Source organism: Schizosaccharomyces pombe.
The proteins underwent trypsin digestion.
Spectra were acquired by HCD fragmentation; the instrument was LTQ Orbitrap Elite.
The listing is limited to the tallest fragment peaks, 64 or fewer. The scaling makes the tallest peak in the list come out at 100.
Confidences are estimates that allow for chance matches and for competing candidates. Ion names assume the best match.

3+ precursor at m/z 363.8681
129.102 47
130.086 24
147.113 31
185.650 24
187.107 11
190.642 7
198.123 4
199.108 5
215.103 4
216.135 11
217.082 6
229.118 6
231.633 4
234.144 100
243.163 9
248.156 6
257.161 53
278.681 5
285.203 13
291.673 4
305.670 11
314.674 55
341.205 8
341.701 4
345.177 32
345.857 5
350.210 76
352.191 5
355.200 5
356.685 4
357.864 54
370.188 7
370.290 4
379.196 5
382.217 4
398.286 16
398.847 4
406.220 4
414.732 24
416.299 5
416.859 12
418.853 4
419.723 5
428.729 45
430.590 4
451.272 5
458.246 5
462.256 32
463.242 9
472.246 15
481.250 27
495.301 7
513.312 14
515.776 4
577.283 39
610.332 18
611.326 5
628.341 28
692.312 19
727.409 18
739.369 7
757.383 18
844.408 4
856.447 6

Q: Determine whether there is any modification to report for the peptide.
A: No modification to report.

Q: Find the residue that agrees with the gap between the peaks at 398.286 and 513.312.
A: Delta = 115.026; match: aspartate (D) (residue mass 115.027).

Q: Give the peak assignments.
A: 129.10: y1-18 | 130.09: y1-17 | 147.11: y1 | 187.11: int. DV-28 | 190.64: b3-18^2+ | 215.10: int. DV | 216.14: y2-18 | 217.08: int. ES | 229.12: int. LD | 231.63: y4^2+ | 234.14: y2 | 248.16: b4-18^2+ | 257.16: b4^2+ | 285.20: b2 | 305.67: b5-18^2+ | 314.67: b5^2+ | 345.18: y3-18 | 355.20: b6-18^2+ | 357.86: precursor-18^3+ | 370.29: a3 | 398.29: b3 | 419.72: b7-18^2+ | 428.73: b7^2+ | 458.25: y8-18^2+ | 462.26: y4 | 463.24: b8-18^2+ | 472.25: b8^2+ | 495.30: b4-18 | 513.31: b4 | 577.28: y5 | 610.33: b5-18 | 628.34: b5 | 692.31: y6 | 727.41: b6 | 856.45: b7

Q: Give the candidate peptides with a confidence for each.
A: RKLDDVESK [0.99]

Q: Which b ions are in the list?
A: b2, b3, b4, b5, b6, b7 and b8.